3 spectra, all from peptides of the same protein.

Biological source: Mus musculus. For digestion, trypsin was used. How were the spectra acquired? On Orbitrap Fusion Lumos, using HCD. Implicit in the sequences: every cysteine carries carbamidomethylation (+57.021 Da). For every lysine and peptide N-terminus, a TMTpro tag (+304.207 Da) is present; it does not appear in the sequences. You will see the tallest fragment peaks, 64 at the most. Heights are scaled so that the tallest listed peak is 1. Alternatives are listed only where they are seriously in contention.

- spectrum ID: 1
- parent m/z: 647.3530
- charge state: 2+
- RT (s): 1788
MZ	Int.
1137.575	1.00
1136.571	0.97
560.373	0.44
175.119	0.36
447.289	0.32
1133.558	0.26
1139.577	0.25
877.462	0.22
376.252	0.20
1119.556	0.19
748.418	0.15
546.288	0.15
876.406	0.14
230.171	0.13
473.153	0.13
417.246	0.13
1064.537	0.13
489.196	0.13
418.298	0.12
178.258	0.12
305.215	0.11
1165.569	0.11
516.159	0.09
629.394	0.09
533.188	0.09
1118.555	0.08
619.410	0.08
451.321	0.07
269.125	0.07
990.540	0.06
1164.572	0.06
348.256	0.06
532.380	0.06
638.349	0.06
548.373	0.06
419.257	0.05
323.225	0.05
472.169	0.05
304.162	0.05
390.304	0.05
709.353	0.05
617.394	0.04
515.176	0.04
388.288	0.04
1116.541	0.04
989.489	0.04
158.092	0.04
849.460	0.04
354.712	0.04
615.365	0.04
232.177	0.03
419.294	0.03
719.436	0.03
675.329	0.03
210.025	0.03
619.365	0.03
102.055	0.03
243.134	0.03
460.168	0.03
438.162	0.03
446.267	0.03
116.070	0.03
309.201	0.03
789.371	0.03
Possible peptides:
#1 LSNEELER: 99%
Ion assignments: 175.119 -> y1, 304.162 -> y2, 417.246 -> y3, 546.288 -> y4, 675.329 -> y5, 789.371 -> y6, 876.406 -> y7, 418.298 -> b1, 748.418 -> b4, 877.462 -> b5, 990.540 -> b6, 158.092 -> y1-NH3, 390.304 -> a1, 849.460 -> a5, 638.349 -> parent-H2O²⁺, 460.168 -> int SNEE, 102.055 -> imm(E), 305.215 -> tag ion

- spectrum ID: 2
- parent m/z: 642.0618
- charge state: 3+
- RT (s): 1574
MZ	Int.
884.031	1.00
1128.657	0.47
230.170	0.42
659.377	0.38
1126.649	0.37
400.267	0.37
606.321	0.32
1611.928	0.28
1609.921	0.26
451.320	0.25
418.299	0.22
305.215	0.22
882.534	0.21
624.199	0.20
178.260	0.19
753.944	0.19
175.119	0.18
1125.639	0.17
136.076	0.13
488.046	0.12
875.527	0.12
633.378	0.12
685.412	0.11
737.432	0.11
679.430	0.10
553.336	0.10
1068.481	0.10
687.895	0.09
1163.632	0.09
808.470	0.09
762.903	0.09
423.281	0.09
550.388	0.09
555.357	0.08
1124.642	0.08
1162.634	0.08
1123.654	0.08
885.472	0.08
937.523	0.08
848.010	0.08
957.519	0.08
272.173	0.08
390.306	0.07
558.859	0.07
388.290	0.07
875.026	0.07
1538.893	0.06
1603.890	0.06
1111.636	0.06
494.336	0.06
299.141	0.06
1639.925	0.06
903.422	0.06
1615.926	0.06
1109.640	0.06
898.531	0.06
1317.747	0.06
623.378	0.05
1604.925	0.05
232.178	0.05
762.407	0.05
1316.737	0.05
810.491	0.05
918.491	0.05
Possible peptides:
#1 LHKEEEVK: 99%
Ion assignments: 451.320 -> y1, 550.388 -> y2, 679.430 -> y3, 808.470 -> y4, 937.523 -> y5, 685.412 -> y6²⁺, 753.944 -> y7²⁺, 418.299 -> b1, 555.357 -> b2, 494.336 -> b3²⁺, 558.859 -> b4²⁺, 623.378 -> b5²⁺, 687.895 -> b6²⁺, 737.432 -> b7²⁺, 390.306 -> a1, 305.215 -> tag ion

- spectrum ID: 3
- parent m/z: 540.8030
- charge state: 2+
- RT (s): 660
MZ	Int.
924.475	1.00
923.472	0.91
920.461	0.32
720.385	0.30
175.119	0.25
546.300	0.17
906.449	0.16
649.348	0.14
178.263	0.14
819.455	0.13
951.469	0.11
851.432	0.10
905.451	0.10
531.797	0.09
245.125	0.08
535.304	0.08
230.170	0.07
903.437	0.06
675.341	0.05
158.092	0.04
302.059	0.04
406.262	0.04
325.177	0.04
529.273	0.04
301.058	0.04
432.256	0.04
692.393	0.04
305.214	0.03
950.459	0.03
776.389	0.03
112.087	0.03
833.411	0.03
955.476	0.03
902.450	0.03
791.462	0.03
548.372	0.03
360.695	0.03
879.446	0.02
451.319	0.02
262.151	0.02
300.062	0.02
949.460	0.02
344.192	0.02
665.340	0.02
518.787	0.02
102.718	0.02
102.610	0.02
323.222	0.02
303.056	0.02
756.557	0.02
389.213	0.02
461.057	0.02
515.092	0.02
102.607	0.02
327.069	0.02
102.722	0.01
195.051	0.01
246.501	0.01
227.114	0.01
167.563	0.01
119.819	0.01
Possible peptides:
#1 TENAVSR: 99%
Ion assignments: 175.119 -> y1, 262.151 -> y2, 432.256 -> y4, 546.300 -> y5, 675.341 -> y6, 406.262 -> b1, 535.304 -> b2, 649.348 -> b3, 720.385 -> b4, 819.455 -> b5, 158.092 -> y1-NH3, 245.125 -> y2-NH3, 344.192 -> y3-NH3, 529.273 -> y5-NH3, 692.393 -> a4, 791.462 -> a5, 531.797 -> parent-H2O²⁺, 112.087 -> imm(R-NH3), 305.214 -> tag ion

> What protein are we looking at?
Isoleucine--tRNA ligase, cytoplasmic (Iars1, Q8BU30).

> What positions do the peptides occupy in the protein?
LHKEEEVK (670-677), TENAVSR (818-824), LSNEELER (919-926).

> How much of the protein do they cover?
23/1262 residues (2%).